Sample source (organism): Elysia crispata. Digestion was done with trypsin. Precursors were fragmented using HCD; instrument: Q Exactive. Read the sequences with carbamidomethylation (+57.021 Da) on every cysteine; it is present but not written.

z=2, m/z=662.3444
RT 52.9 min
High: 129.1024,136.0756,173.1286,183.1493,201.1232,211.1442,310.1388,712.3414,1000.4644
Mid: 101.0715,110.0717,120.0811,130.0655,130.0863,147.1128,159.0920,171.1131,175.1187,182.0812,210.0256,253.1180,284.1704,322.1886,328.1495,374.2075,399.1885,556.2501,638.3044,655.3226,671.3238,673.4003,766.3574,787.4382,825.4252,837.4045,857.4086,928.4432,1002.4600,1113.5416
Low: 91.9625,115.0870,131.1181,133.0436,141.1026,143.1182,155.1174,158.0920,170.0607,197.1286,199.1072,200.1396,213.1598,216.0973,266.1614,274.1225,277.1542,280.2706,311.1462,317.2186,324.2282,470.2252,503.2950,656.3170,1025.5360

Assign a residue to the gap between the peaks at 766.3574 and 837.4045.
Peak-to-peak difference 71.0471; matches alanine (A), residue mass 71.0371.

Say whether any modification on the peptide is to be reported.
No, there is none to report.

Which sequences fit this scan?
LPIYAQWNYR - very high, 99%

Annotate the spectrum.
a2 183.1493, b2 211.1442, y7 1000.4644, imm(Y) 136.0756, imm(W) 159.0920, y6 837.4045, y1 175.1187, y8 1113.5416, y4 638.3044, PIY internal 374.2075, y5 766.3574, imm(Q) 101.0715, b3 324.2282, y1-NH3 158.0920